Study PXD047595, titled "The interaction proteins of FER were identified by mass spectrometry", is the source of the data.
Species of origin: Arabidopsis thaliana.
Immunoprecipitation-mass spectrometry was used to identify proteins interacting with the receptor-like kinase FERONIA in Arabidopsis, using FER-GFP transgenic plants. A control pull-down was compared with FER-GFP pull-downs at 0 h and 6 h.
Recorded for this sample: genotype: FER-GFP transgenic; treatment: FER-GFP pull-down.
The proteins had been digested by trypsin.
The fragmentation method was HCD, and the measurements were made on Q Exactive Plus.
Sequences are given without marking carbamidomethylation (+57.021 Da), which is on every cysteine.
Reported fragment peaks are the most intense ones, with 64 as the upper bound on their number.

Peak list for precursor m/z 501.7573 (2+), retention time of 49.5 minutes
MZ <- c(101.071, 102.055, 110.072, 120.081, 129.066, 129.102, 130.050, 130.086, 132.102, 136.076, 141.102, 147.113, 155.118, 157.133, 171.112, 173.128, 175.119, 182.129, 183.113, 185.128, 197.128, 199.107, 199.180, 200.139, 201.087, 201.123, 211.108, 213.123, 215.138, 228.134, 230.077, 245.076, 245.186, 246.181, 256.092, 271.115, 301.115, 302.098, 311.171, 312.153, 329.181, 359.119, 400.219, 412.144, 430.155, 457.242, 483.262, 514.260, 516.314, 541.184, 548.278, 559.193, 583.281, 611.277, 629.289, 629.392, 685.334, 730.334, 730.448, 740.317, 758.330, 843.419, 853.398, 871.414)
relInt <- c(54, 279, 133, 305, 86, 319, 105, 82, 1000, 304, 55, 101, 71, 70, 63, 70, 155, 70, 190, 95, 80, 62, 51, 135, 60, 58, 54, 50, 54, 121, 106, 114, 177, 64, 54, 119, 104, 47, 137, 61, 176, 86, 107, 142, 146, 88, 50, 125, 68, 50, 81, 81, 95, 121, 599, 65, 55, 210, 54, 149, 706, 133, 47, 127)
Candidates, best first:
1. KAEAGGDELL (secure, 99%)
Monoisotopic mass: 1001.5029 Da | Precursor mass error: -2.9 ppm | Share of listed intensity explained: 60% | Backbone bonds with an ion: 8 of 9 | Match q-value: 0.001
Peak labels:
132.102	y1
245.186	y2
200.139	b2
329.181	b3
400.219	b4
457.242	b5
514.260	b6
629.289	b7
758.330	b8
871.414	b9
182.129	b2-H2O
183.113	b2-NH3
311.171	b3-H2O
312.153	b3-NH3
611.277	b7-H2O
740.317	b8-H2O
853.398	b9-H2O
730.334	a8
843.419	a9
101.071	internal AG-CO
129.066	internal AG
201.087	internal AE
230.077	internal GGD
245.076	internal DE
301.115	internal AGGD
302.098	internal GDE
359.119	internal GGDE
102.055	imm(E)